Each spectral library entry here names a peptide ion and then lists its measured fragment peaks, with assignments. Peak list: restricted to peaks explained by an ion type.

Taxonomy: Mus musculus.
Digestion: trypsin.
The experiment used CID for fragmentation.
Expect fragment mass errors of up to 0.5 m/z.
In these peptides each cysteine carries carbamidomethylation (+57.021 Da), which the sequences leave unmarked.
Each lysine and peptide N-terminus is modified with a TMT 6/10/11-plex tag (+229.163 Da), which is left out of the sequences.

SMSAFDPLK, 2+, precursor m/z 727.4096
mz = 376.1 | abundance = 13 | id = y1+
mz = 471.1 | abundance = 4 | id = y2-H2O+
mz = 586.2 | abundance = 100 | id = y3+
mz = 587.3 | abundance = 10 | id = y3+ 13C
mz = 606.1 | abundance = 4 | id = b4+
mz = 718.3 | abundance = 36 | id = p-H2O++
mz = 753.2 | abundance = 4 | id = b5+
mz = 868.2 | abundance = 99 | id = b6+
mz = 869.3 | abundance = 11 | id = b6+ 13C
mz = 902.4 | abundance = 9 | id = y6-NH3+
mz = 947.3 | abundance = 6 | id = b7-H2O+
mz = 948.2 | abundance = 4 | id = b7-H2O+ 13C
mz = 1078.5 | abundance = 3 | id = b8+
Certainty: 90%

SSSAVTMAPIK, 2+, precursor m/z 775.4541
mz = 376.2 | abundance = 28 | id = y1+
mz = 473.1 | abundance = 20 | id = b3-H2O+
mz = 474.1 | abundance = 6 | id = b3-H2O+ 13C
mz = 491.1 | abundance = 11 | id = b3+
mz = 562.2 | abundance = 28 | id = b4+
mz = 586.2 | abundance = 100 | id = y3+
mz = 587.2 | abundance = 13 | id = y3+ 13C
mz = 633.2 | abundance = 6 | id = a5+
mz = 657.2 | abundance = 43 | id = y4+
mz = 658.1 | abundance = 7 | id = y4+ 13C
mz = 661.1 | abundance = 45 | id = b5+
mz = 744.1 | abundance = 8 | id = b6-H2O+
mz = 762.1 | abundance = 22 | id = b6+
mz = 766.3 | abundance = 38 | id = p-H2O++
mz = 788.3 | abundance = 19 | id = y5+
mz = 875.2 | abundance = 13 | id = b7-H2O+
mz = 889.5 | abundance = 59 | id = y6+
mz = 893.1 | abundance = 29 | id = b7+
mz = 894.1 | abundance = 7 | id = b7+ 13C
mz = 964.3 | abundance = 95 | id = b8+
mz = 988.3 | abundance = 20 | id = y7+
mz = 1059.5 | abundance = 11 | id = y8+
mz = 1174.4 | abundance = 15 | id = b10+
mz = 1233.7 | abundance = 9 | id = y10+
Certainty: 99%